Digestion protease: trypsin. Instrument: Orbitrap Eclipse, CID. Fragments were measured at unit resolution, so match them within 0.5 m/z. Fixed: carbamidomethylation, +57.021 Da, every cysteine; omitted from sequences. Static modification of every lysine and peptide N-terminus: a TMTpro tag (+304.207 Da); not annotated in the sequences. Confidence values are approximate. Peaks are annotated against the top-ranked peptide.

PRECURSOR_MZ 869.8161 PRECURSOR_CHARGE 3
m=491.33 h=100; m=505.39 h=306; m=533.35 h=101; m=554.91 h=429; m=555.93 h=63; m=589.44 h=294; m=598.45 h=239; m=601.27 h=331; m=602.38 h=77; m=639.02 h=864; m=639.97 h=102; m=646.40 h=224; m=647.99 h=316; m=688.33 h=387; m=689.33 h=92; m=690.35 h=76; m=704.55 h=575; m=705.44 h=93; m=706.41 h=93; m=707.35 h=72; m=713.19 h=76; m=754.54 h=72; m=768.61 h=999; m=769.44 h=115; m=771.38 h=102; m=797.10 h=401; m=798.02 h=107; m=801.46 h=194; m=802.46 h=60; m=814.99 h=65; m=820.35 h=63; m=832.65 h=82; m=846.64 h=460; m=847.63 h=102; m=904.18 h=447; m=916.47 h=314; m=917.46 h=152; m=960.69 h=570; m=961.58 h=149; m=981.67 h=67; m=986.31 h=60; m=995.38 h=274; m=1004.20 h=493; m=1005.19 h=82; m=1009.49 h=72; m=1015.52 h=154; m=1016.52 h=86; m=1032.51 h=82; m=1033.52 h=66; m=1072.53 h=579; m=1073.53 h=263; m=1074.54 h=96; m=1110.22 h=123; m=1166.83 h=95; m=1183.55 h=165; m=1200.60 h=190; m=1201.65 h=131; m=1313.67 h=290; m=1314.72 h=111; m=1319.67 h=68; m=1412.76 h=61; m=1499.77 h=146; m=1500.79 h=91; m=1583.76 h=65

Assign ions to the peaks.
601.27 (y5); 688.33 (y6 +S); 801.46 (y7 +L); 916.47 (y8 +D); 1015.52 (y9 +V); 1072.53 (y10 +G); 1200.60 (y11 +Q); 1313.67 (y12 +L); 1412.76 (y13 +V); 1499.77 (y14 +S); 981.67 (y18++); 533.35 (b2 +EV); 646.40 (b3 +L); 1009.49 (b6 +PEH); 554.91 (b7++ +V); 598.45 (b8++ +S); 647.99 (b9++ +V); 704.55 (b10++ +L); 768.61 (b11++ +Q); 797.10 (b12++ +G); 846.64 (b13++ +V); 904.18 (b14++ +D); 960.69 (b15++ +L); 1004.20 (b16++ +S); 1110.22 (b18++ +PD); 1166.83 (b19++ +I); 1183.55 (y11-NH3); 505.39 (a2 or b6++); 602.38 (y5 isotope); 689.33 (y6 isotope); 802.46 (y7 isotope); 917.46 (y8 isotope); 1016.52 (y9 isotope); 1073.53 (y10 isotope); 1201.65 (y11 isotope); 1314.72 (y12 isotope); 1500.79 (y14 isotope)

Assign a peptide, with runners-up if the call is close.
EVLPEHVSVLQGVDLSPDITR
P(correct): 99%
Not ruled out: n/a

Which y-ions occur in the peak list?
y5, y6, y7, y8, y9, y10, y11, y12, y13, y14 and y18.

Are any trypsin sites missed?
No.

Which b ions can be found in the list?
b2, b3, b6, b7, b8, b9, b10, b11, b12, b13, b14, b15, b16, b18 and b19.